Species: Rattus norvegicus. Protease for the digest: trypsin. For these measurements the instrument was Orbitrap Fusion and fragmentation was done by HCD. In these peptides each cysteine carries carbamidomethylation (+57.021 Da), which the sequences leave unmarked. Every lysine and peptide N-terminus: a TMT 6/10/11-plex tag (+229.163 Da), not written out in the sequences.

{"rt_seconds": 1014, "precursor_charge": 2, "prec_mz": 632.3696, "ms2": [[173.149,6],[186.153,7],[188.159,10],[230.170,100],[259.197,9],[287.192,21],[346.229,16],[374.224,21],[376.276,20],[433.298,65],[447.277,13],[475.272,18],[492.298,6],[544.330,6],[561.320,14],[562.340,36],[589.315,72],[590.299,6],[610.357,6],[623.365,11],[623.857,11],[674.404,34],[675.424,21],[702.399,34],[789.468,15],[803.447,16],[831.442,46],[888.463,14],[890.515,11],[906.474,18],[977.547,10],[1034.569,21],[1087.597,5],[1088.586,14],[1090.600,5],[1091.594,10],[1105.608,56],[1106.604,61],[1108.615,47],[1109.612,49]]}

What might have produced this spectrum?
GSTNLEGK
Estimated confidence: high

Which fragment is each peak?
376.276 → y1
433.298 → y2
562.340 → y3
675.424 → y4
789.468 → y5
890.515 → y6
977.547 → y7
287.192 → b1
374.224 → b2
475.272 → b3
589.315 → b4
702.399 → b5
831.442 → b6
888.463 → b7
544.330 → y3-H2O
259.197 → a1
346.229 → a2
447.277 → a3
561.320 → a4
674.404 → a5
803.447 → a6
623.365 → precursor-H2O(2+)
623.857 → precursor-NH3(2+)
230.170 → whole tag

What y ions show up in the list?
y1, y2, y3, y4, y5, y6 and y7.